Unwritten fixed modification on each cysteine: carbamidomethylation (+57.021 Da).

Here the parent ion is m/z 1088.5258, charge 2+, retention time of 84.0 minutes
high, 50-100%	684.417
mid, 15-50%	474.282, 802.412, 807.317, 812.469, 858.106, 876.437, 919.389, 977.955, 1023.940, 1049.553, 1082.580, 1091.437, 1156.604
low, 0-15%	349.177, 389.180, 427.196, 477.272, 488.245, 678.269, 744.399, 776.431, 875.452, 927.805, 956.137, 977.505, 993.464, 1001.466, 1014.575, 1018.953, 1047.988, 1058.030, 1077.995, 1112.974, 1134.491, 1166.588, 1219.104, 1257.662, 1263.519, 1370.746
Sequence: [+26.0157]-YWDWELTNETQPIWLR (prob. 0.80)
Precursor neutral mass: 2175.037 Da
Peak identities: y3 474.282, y5 684.417, y6 812.469, y9 1156.604, y10 1257.662, y11 1370.746, b6 919.389, b8 1134.491, b9 1263.519

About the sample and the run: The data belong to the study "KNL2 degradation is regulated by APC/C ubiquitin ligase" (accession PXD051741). Sample source (organism): Arabidopsis thaliana. GS-tagged KNL2 was affinity-purified on IgG magnetic beads from PSB-D cell extracts, separated by SDS-PAGE, and the gel lanes were sliced and digested in-gel with trypsin. Peptides were run on a C18 nanoLC coupled to a maXis plus UHR-QTOF with DDA and CID. Sample details: extract: IgG bead affinity purification, in-gel tryptic digest. Digestion protease: trypsin. The mass spectrometer was maXis.